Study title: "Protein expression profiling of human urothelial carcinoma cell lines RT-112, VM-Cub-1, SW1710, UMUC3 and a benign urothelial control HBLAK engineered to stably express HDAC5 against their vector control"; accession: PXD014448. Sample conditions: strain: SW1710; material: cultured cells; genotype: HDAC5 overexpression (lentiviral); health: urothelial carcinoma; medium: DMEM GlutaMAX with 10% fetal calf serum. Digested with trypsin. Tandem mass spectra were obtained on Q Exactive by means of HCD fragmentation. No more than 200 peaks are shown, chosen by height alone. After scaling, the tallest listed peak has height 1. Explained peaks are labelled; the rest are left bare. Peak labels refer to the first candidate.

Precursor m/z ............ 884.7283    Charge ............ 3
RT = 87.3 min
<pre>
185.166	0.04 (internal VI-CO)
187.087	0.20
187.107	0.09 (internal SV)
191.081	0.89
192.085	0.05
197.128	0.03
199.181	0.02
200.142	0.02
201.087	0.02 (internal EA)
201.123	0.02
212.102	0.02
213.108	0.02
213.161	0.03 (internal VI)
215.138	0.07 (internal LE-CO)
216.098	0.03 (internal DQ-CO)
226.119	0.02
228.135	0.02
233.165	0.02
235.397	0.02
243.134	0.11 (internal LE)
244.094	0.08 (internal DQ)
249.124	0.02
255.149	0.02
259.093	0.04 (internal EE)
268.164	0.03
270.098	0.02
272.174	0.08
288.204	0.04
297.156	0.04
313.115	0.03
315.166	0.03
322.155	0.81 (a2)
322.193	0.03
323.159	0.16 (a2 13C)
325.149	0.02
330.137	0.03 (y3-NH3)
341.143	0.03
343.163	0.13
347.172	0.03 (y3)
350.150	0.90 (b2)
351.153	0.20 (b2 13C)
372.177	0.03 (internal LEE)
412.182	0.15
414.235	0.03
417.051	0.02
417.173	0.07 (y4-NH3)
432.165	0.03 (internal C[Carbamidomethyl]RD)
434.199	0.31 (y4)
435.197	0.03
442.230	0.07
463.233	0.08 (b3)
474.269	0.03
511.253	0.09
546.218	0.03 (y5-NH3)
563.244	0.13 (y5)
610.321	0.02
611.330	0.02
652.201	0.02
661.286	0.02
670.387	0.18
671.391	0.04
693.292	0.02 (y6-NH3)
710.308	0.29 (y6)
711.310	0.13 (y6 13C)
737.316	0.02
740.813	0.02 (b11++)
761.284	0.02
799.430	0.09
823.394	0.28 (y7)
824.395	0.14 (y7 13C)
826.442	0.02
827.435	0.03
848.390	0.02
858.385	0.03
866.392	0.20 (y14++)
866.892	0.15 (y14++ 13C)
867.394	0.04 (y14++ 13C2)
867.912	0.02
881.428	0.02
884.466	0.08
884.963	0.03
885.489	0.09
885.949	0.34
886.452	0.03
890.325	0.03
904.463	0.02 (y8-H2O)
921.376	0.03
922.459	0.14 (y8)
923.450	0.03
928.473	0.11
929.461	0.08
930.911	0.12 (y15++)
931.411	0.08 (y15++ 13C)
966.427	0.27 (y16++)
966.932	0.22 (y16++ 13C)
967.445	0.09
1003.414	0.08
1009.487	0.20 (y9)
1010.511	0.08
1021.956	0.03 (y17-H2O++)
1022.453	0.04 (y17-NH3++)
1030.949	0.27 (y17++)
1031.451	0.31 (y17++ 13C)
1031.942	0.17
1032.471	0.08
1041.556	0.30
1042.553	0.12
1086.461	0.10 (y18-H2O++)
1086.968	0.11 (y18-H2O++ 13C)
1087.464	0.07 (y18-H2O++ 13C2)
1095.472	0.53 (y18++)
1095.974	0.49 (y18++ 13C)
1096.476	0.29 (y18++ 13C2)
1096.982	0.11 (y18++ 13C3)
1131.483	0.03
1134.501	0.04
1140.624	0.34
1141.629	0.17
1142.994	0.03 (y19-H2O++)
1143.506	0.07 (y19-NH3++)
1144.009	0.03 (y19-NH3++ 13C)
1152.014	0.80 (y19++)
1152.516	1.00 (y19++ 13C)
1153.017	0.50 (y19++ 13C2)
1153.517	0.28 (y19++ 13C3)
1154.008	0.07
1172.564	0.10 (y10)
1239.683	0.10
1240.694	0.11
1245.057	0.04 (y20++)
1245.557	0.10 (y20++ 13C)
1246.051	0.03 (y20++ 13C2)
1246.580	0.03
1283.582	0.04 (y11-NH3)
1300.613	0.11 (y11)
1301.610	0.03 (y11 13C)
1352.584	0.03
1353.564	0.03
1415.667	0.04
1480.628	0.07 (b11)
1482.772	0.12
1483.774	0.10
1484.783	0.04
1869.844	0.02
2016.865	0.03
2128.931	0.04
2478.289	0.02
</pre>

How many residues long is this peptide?
Residues: 21.

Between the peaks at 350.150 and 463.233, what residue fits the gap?
Gap: 113.083 | Match: leucine or isoleucine (L/I) | Residue mass: 113.084

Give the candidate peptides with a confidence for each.
- YWLEEAEC[Carbamidomethyl]RDQYSVIFESGDR (very high, 99%)

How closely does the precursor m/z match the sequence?
m/z (calc) = 884.7272; error = +1.2 ppm.

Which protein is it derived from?
Eukaryotic translation initiation factor 3 subunit B (EIF3B, P55884), residues 295 to 315.